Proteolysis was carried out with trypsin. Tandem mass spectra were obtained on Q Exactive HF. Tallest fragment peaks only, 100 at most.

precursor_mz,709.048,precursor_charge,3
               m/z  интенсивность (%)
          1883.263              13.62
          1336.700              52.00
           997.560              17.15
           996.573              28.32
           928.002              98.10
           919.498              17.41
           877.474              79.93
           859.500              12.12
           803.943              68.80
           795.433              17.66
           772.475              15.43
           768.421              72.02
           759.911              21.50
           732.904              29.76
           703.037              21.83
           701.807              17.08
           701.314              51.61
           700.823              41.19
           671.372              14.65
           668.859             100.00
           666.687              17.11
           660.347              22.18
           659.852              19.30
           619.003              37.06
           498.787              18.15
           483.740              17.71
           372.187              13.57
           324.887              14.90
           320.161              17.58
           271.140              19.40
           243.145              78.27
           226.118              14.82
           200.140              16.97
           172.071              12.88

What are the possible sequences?
1. GGGVTFAAKPQDHSQKVNRK: 99%

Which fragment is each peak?
y6 at 772.475; y7 at 859.500; y8 at 996.573; y8 2+ at 498.787; y11 at 1336.700; y11 2+ at 668.859; y12 2+ at 732.904; y13 2+ at 768.421; y14 2+ at 803.943; y15 2+ at 877.474; y16 2+ at 928.002; b3 at 172.071; b4 at 271.140; b5 at 372.187; y11-H2O 2+ at 659.852; y11-NH3 2+ at 660.347; y13-NH3 2+ at 759.911; y14-NH3 2+ at 795.433; y16-NH3 2+ at 919.498; a4 at 243.145; p-H2O 3+ at 703.037; int(AK) at 200.140; int(PQ) at 226.118; int(TFA) at 320.161